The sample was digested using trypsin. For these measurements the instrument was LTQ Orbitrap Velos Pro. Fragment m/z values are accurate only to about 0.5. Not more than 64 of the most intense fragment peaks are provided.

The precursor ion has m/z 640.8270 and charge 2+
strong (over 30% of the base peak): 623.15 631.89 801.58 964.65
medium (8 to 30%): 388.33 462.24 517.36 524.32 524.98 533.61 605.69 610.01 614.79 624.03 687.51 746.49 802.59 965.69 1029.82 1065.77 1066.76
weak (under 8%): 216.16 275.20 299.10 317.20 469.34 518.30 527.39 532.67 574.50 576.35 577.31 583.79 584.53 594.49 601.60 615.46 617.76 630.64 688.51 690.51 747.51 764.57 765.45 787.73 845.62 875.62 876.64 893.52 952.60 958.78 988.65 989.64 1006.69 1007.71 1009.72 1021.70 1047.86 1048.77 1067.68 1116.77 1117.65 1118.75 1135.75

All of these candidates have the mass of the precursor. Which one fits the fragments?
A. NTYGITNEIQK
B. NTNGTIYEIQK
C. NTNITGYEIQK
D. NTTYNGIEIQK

Answer: D

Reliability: 99%
Fragment annotation: {"631.89": "prec-H2O++", "801.58": "y_7", "964.65": "y_8", "1065.77": "y_9", "517.36": "y_4", "687.51": "y_6", "802.59": "y_7 13C", "462.24": "b_4-H2O", "746.49": "b_7-H2O", "533.61": "y_9++", "388.33": "y_3", "216.16": "b_2", "577.31": "b_5-NH3", "688.51": "y_6 13C", "988.65": "b_9-H2O", "594.49": "b_5", "1006.69": "b_9", "764.57": "b_7", "1117.65": "b_10-NH3", "518.30": "y_4 13C", "893.52": "b_8", "317.20": "b_3", "576.35": "b_5-H2O", "275.20": "y_2"}